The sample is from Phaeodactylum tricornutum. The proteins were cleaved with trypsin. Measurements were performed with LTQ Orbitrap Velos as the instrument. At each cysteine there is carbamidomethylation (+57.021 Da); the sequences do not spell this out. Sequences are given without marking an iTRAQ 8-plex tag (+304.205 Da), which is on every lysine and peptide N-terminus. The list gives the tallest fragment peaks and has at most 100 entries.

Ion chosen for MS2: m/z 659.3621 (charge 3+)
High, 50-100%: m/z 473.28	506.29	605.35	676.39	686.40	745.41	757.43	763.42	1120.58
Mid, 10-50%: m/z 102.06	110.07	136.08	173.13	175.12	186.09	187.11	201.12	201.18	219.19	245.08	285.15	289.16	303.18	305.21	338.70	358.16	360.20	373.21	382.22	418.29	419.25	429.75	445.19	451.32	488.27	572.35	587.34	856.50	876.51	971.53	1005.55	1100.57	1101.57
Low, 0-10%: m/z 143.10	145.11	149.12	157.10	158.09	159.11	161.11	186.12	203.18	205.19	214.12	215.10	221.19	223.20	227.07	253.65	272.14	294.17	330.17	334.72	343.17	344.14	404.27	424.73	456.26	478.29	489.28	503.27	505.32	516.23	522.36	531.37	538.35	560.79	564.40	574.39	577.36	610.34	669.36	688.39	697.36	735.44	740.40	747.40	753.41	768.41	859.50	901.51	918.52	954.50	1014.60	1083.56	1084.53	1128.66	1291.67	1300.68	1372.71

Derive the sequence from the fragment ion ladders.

The precursor ion at m/z 659.3621 carries charge 3+, so its neutral mass is 1975.064 Da.

y series, reading in from the C-terminus, initial value water plus a proton (19.018):
y1 175.12: +156.10 = R
y2 289.16: +114.04 = N
y3 360.20: +71.04 = A
y4 473.28: +113.08 = L/I
y5 572.35: +99.07 = V
y6 686.40: +114.05 = N
y7 757.43: +71.03 = A
y8 856.50: +99.07 = V
y9 971.53: +115.03 = D
y10 1100.57: +129.04 = E
y12 1300.68: +200.11 = a gap (could be L/I + S, or T + V, in either order)
Last y -> MH+ (whole peptide): 675.39 = a stretch that the mass alone does not identify

b series | from N-terminus | start H+ (1.007):
b1 419.25: +418.24 = N with the terminal +304.21
b2 506.29: +87.04 = S
b3 605.35: +99.06 = V
b4 676.39: +71.04 = A
b5 763.42: +87.03 = S
b6 876.51: +113.09 = L/I
b7 1005.55: +129.04 = E
b8 1120.58: +115.03 = D

The peptide NSVASLEDVANVLANR is the match, with a theoretical mass of 1975.064 Da. The ladders do not distinguish L from I.

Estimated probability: 99%
Peak annotations: immonium E (102.06), y1-NH3 (158.09), int(SL-CO) (173.13), y1 (175.12), int(AN) (186.09), int(NV-CO) (186.12), int(SV) (187.11), int(SL) (201.12), int(NV) (214.12), int(DV) (215.10), int(ED-H2O) (227.07), int(ED) (245.08), y2-NH3 (272.14), int(VAN) (285.15), y2 (289.16), cleaved tag (305.21), int(SLE) (330.17), y3-NH3 (343.17), int(EDV) (344.14), int(LED) (358.16), y3 (360.20), b1 (419.25), int(SLED) (445.19), y4-NH3 (456.26), y4 (473.28), a2 (478.29), b2-H2O (488.27), b2 (506.29), y5 (572.35), a3 (577.36), b3-H2O (587.34), b3 (605.35), y6-NH3 (669.36), b4 (676.39), y6 (686.40), y7-NH3 (740.40), b5-H2O (745.41), y7 (757.43), b5 (763.42), y8 (856.50), b6 (876.51), y9-NH3 (954.50), y9 (971.53), b7 (1005.55), y10 (1100.57), y10+i (1101.57), b8 (1120.58), y12 (1300.68)